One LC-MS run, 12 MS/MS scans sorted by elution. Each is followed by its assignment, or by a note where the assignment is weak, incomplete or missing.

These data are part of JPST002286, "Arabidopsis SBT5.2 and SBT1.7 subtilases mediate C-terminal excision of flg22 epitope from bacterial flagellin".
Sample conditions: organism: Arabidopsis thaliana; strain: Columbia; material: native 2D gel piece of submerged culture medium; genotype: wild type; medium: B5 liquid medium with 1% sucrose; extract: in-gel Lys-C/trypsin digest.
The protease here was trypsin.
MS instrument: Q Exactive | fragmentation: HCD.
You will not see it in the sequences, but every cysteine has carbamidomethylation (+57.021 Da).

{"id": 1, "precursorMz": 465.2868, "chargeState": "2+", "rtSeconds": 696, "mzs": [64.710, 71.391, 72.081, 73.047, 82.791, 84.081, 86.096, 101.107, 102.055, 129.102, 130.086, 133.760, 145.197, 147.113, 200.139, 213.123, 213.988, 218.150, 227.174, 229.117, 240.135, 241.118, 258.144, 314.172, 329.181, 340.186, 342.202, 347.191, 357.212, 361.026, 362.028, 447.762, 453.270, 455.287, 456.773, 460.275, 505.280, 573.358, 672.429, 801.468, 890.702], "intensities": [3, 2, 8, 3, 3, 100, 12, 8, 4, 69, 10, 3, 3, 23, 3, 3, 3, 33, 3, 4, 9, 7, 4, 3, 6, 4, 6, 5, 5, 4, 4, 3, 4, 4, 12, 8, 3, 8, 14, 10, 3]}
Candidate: KEVLLEAK
Conf.: 99%
Cleavages seen: 7 of 7
Observed mass: 928.559 Da
Matched peaks: 72.081 [Imm-V] | 84.081 [Imm-K-NH3] | 86.096 [Imm-L/I] | 101.107 [a1] | 102.055 [Imm-E] | 129.102 [y1-H2O] | 130.086 [y1-NH3] | 147.113 [y1] | 200.139 [y2-H2O] | 218.150 [y2] | 227.174 [internal LL] | 229.117 [internal EV] | 240.135 [b2-H2O] | 241.118 [b2-NH3] | 258.144 [b2] | 314.172 [internal LEA] | 329.181 [y3-H2O] | 340.186 [b3-NH3] | 342.202 [internal EVL] | 347.191 [y3] | 357.212 [b3] | 453.270 [b4-NH3] | 455.287 [internal EVLL] | 456.773 [precursor-NH3²⁺] | 460.275 [y4] | 573.358 [y5] | 672.429 [y6] | 801.468 [y7]

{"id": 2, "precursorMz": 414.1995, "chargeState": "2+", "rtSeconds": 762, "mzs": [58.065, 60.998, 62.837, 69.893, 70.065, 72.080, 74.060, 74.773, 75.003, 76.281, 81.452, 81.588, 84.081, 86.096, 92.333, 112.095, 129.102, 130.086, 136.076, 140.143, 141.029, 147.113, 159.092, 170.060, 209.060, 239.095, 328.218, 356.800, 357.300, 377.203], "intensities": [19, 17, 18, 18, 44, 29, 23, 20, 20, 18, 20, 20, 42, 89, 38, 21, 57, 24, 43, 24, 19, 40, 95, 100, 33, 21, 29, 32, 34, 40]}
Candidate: no peptide assigned
Observed mass: 826.384 Da

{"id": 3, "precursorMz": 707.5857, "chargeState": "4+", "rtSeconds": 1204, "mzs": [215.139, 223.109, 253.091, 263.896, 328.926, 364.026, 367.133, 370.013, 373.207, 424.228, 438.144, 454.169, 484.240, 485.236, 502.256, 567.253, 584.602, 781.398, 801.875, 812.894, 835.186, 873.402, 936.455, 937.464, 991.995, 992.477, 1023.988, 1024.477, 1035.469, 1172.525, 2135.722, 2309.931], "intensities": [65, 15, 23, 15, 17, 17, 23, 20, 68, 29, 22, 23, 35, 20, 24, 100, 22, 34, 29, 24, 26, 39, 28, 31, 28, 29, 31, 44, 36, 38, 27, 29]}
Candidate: TILSNHDPGFGSGSATIHSM[+15.9949]ALDEPEK
Conf.: 90%
Cleavages seen: 7 of 26
Observed mass: 2826.314 Da
Matched peaks: 215.139 [b2] | 373.207 [y3] | 454.169 [internal SNHD] | 484.240 [y4-H2O] | 502.256 [y4] | 781.398 [b7] | 873.402 [y17²⁺] | 1023.988 [y20²⁺] | 1035.469 [y9] | 1172.525 [y10]

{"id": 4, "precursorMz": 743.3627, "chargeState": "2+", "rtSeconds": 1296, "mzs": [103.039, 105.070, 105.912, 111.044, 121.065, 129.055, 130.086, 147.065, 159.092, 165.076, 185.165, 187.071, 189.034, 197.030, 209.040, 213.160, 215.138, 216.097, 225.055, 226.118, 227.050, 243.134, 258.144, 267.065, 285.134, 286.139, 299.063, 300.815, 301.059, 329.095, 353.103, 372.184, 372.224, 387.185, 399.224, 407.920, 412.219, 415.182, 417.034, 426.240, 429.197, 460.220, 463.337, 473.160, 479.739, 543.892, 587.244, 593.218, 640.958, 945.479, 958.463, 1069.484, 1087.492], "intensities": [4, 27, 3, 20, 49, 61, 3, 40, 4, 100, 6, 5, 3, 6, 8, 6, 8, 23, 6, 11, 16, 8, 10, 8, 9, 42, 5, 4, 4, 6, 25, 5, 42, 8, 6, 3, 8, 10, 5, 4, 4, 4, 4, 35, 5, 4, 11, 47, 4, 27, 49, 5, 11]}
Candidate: ADVIEPSWTDPQK
Conf.: 90%
Cleavages seen: 5 of 12
Observed mass: 1484.711 Da
Matched peaks: 130.086 [y1-NH3] | 159.092 [Imm-W] | 187.071 [b2] | 258.144 [a3] | 286.139 [b3] | 372.224 [y3] | 399.224 [b4] | 479.739 [y8²⁺] | 587.244 [internal PSWTD] | 958.463 [y8] | 1069.484 [y9-H2O] | 1087.492 [y9]

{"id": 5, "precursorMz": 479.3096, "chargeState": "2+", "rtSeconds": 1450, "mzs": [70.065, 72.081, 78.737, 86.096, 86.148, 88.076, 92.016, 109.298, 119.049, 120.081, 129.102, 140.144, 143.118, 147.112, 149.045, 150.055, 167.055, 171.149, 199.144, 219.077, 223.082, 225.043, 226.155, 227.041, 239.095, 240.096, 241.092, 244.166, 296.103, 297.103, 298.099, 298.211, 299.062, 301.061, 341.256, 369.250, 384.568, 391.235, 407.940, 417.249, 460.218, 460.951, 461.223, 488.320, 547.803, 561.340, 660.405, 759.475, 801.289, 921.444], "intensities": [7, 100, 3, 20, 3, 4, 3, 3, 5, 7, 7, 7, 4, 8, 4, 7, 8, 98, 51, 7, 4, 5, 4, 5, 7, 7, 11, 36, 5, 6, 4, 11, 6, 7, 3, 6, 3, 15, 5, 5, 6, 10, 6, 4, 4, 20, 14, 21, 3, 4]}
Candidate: VVVVGIFPK
Conf.: 99%
Cleavages seen: 6 of 8
Observed mass: 956.605 Da
Matched peaks: 70.065 [Imm-P] | 72.081 [Imm-V] | 86.096 [Imm-L/I] | 120.081 [Imm-F] | 129.102 [y1-H2O] | 147.112 [y1] | 171.149 [a2] | 199.144 [b2] | 226.155 [y2-H2O] | 244.166 [y2] | 298.211 [b3] | 369.250 [internal VVGI] | 391.235 [y3] | 417.249 [internal VGIF] | 561.340 [y5] | 660.405 [y6] | 759.475 [y7]

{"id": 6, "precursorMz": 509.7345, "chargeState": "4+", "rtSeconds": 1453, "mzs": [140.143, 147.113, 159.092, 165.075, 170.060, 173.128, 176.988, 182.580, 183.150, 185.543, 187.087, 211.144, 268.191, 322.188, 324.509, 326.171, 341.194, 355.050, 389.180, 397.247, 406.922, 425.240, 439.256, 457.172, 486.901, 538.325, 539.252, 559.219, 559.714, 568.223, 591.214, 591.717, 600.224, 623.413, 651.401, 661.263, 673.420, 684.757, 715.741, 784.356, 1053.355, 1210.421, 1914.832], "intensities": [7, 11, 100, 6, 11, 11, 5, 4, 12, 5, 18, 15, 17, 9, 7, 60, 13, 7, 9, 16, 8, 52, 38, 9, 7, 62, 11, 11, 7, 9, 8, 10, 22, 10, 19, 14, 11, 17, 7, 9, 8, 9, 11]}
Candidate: IPLDVIWNDDDHM[+15.9949]DGHK
Conf.: 90%
Cleavages seen: 6 of 16
Observed mass: 2034.909 Da
Matched peaks: 147.113 [y1] | 159.092 [Imm-W] | 183.150 [a2] | 211.144 [b2] | 326.171 [internal PLD] | 341.194 [y3] | 425.240 [internal PLDV] | 439.256 [b4] | 538.325 [b5] | 568.223 [y10-CH4SO²⁺] | 591.214 [y10-H2O²⁺] | 591.717 [y10-H2O²⁺+i] | 600.224 [y10²⁺] | 684.757 [y11-NH3²⁺]

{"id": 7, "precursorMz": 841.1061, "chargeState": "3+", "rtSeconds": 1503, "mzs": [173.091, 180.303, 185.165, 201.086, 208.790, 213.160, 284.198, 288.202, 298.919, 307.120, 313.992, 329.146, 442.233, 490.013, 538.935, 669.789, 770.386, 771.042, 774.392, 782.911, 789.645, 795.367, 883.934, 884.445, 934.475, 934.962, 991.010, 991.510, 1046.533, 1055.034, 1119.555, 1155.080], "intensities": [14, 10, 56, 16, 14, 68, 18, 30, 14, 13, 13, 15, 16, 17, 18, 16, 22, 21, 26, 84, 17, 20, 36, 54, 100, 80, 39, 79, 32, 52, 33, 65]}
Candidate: IVAEQLTSDHNAALEEVRQELR
Conf.: 90%
Cleavages seen: 8 of 21
Observed mass: 2520.296 Da
Matched peaks: 173.091 [internal AE-CO] | 185.165 [a2] | 201.086 [internal AE] | 213.160 [b2] | 284.198 [b3] | 288.202 [y2] | 329.146 [internal AEQ] | 442.233 [internal AEQL] | 770.386 [y20³⁺] | 774.392 [y13-NH3²⁺] | 782.911 [y13²⁺] | 883.934 [y15²⁺] | 934.475 [y16²⁺] | 991.010 [y17²⁺] | 991.510 [y17²⁺+i] | 1046.533 [y18-NH3²⁺] | 1055.034 [y18²⁺] | 1119.555 [y19²⁺] | 1155.080 [y20²⁺]

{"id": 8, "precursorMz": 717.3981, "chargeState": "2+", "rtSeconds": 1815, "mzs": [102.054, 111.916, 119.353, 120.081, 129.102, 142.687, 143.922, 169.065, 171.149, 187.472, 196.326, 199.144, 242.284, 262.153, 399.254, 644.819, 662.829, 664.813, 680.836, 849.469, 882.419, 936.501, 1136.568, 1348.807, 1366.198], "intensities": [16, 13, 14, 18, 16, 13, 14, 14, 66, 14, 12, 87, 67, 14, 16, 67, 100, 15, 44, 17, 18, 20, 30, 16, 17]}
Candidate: VVVAESLDDIVFK
Conf.: 90%
Cleavages seen: 4 of 12
Observed mass: 1432.782 Da
Matched peaks: 102.054 [Imm-E] | 120.081 [Imm-F] | 129.102 [y1-H2O] | 171.149 [a2] | 199.144 [b2] | 849.469 [y7] | 936.501 [y8] | 1136.568 [y10]

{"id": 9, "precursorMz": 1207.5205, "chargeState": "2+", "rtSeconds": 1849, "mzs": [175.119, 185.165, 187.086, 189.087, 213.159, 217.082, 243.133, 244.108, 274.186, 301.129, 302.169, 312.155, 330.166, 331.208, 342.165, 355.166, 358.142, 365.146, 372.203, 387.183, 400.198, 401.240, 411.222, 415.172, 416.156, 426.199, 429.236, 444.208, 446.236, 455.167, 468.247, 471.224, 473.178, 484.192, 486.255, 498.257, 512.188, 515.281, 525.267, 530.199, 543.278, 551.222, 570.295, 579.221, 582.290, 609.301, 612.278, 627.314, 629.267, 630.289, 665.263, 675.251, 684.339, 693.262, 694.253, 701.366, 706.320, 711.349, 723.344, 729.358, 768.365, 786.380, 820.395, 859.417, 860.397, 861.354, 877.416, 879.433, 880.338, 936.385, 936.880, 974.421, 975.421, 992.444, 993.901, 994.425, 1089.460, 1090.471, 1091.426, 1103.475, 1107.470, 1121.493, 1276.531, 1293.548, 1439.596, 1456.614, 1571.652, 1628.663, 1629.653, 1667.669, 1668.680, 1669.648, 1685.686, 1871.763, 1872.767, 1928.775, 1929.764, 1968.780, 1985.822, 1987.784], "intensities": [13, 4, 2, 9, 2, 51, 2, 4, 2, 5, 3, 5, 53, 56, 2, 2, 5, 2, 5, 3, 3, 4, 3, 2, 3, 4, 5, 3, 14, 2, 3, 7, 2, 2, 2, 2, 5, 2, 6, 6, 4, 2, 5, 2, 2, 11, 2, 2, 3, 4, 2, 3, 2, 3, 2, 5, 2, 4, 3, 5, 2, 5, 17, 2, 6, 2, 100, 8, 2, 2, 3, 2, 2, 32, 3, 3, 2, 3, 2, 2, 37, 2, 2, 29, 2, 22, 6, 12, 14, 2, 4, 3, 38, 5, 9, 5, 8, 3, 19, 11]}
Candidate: SELVGGWGGDYWDDGPNYDGVR
Conf.: 99%
Cleavages seen: 20 of 21
Observed mass: 2413.026 Da
Matched peaks: 175.119 [y1] | 185.165 [internal LV-CO] | 189.087 [a2] | 213.159 [internal LV] | 217.082 [b2] | 243.133 [internal EL] | 244.108 [internal GW] | 274.186 [y2] | 301.129 [internal GGW] | 302.169 [a3] | 312.155 [b3-H2O] | 330.166 [b3] | 331.208 [y3] | 400.198 [internal VGGW] | 401.240 [a4] | 411.222 [b4-H2O] | 416.156 [internal WGGD] | 429.236 [b4] | 446.236 [y4] | 468.247 [b5-H2O] | 486.255 [b5] | 515.281 [a6] | 525.267 [b6-H2O] | 543.278 [b6] | 609.301 [y5] | 701.366 [a7] | 706.320 [y6-NH3] | 711.349 [b7-H2O] | 723.344 [y6] | 729.358 [b7] | 768.365 [b8-H2O] | 786.380 [b8] | 820.395 [y7] | 860.397 [y8-NH3] | 877.416 [y8] | 936.385 [y16²⁺] | 936.880 [y16²⁺+i] | 975.421 [y9-NH3] | 992.444 [y9] | 1089.460 [y10-H2O] | 1090.471 [y20-H2O²⁺] | 1103.475 [b11-H2O] | 1107.470 [y10] | 1121.493 [b11] | 1276.531 [y11-NH3] | 1293.548 [y11] | 1439.596 [y12-NH3] | 1456.614 [y12] | 1571.652 [y13] | 1628.663 [y14] | 1629.653 [y14+i] | 1667.669 [y15-H2O] | 1668.680 [y15-H2O+i] | 1685.686 [y15] | 1871.763 [y16] | 1872.767 [y16+i] | 1928.775 [y17] | 1929.764 [y17+i] | 1985.822 [y18]

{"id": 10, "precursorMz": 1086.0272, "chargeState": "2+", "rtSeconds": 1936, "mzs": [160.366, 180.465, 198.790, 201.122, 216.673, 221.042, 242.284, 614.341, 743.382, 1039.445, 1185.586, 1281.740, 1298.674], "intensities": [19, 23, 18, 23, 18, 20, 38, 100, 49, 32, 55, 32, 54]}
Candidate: TVFM[+15.9949]QSYIDEVVEPVGWR
Conf.: 90%
Cleavages seen: 5 of 17
Observed mass: 2170.040 Da
Matched peaks: 201.122 [b2] | 614.341 [y5] | 743.382 [y6] | 1185.586 [y10] | 1298.674 [y11]

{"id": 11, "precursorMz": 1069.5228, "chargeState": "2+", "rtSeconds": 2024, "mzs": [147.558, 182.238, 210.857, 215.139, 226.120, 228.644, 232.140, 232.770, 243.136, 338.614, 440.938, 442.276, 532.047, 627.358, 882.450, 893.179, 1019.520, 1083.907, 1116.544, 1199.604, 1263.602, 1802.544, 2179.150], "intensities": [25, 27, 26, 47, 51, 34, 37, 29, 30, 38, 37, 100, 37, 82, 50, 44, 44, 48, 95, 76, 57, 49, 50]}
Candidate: ELIGPAMYFGLM[+15.9949]GDGQPIGR
Conf.: 90%
Cleavages seen: 6 of 19
Observed mass: 2137.031 Da
Matched peaks: 215.139 [a2] | 226.120 [internal QP] | 232.140 [y2] | 243.136 [b2] | 442.276 [y4] | 627.358 [y6] | 1116.544 [y11] | 1263.602 [y12]

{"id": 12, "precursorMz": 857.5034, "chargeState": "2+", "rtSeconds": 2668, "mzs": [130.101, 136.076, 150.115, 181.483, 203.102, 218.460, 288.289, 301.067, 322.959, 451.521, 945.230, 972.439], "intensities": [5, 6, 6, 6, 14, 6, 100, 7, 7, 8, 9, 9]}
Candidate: TTSVIVKLSFTFSRK
Conf.: 60%
Observed mass: 1712.992 Da
Matched peaks: 203.102 [b2]